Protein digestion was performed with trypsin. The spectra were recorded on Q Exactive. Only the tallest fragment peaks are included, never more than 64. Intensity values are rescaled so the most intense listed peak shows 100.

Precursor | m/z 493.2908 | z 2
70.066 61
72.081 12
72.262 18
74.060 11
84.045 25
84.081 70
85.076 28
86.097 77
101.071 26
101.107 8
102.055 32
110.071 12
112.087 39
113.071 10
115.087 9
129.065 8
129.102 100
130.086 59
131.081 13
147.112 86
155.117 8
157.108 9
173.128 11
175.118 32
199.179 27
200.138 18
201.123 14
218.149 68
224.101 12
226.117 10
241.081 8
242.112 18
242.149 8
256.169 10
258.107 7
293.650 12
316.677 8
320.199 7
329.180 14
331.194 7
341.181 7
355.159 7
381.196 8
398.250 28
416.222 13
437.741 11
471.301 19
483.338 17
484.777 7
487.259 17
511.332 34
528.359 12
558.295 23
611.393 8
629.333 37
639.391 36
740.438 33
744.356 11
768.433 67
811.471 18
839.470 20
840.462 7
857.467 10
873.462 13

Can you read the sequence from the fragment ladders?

The precursor is at m/z 493.2908, its charge is 2+, and its neutral mass is 984.567 Da.

We read the b series from the N-terminus, starting from a proton (1.007):
b? 398.250: +397.243 = a gap, not read here
b? 511.332: +113.082 = L/I
b? 639.391: +128.059 = Q
b? 768.433: +129.042 = E
b? 839.470: +71.037 = A
From: last b ion; to: whole peptide (MH+ - H2O); difference: 128.09 = K

Result: (397.243 Da)LQEAK, incomplete where a mass is shown. Any L could be I.

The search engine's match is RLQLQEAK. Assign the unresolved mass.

397.243 = RLQ (calculated 397.244)
Calculated mass 984.572 Da; observed 984.567 Da.

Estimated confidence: 99%
Peaks accounted for: 84.045 is immonium E-H2O, 84.081 is immonium K-NH3, 86.097 is immonium L/I, 101.071 is immonium Q, 101.107 is immonium K, 102.055 is immonium E, 112.087 is immonium R-NH3, 129.102 is y1-H2O+, 130.086 is y1-NH3+, 147.112 is y1+, 200.138 is y2-H2O+, 201.123 is y2-NH3+, 218.149 is y2+, 256.169 is b4++, 320.199 is b5++, 329.180 is y3-H2O+, 398.250 is b3+, 483.338 is a4+, 484.777 is parent-NH3++, 511.332 is b4+, 611.393 is a5+, 639.391 is b5+, 740.438 is a6+, 768.433 is b6+, 811.471 is y7-H2O+, 839.470 is b7+
Looks chimeric with: GTTVAAAGPSR, 2+, precursor 494.26. Ions: 175.118 is y1+, 416.222 is y4+, 487.259 is y5+, 558.295 is y6+, 629.333 is y7+